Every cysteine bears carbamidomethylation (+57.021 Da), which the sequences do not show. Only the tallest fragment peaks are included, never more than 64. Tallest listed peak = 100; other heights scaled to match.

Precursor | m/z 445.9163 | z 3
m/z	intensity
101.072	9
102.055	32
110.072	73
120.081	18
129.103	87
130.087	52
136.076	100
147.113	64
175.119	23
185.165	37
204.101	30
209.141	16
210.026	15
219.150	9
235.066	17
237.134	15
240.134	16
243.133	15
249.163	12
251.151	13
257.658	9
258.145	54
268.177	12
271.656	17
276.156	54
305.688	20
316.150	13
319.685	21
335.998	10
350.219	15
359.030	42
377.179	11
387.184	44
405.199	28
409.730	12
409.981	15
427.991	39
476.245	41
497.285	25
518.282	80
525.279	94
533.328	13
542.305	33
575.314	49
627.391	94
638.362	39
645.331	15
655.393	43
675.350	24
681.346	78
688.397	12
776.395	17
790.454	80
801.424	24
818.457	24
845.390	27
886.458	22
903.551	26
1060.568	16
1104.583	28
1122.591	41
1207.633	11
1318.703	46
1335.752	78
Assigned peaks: y1 at 147.11, y2 at 276.16, y3 at 405.20, y4 at 518.28, y5 at 681.35, y9 at 1207.63, b4 at 542.31, b4++ at 271.66, b5 at 655.39, b6 at 818.46, b6++ at 409.73, y1-H2O at 129.10, y1-NH3 at 130.09, y2-H2O at 258.15, y3-H2O at 387.18, b2-NH3 at 268.18, b4-NH3 at 525.28, b5-NH3 at 638.36, b5-NH3++ at 319.69, b6-NH3 at 801.42, a5 at 627.39, a6 at 790.45, internal EL at 243.13, Q immonium at 101.07, E immonium at 102.06, Y immonium at 136.08
ID: KRQELYLEEK
How sure: 90%
Elemental formula: C59H98N16O19 | Mass error: +5.7 ppm | Cleavages seen: 7 of 9 | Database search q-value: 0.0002 | Protein: Uncharacterized protein (ACA1_142840, L8HBI7) | Residues: 149-158 | Species: Acanthamoeba castellanii | Residues whose order the peaks leave open: R2-E4

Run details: This sample is of Acanthamoeba castellanii str. Neff origin. For digestion, trypsin was used.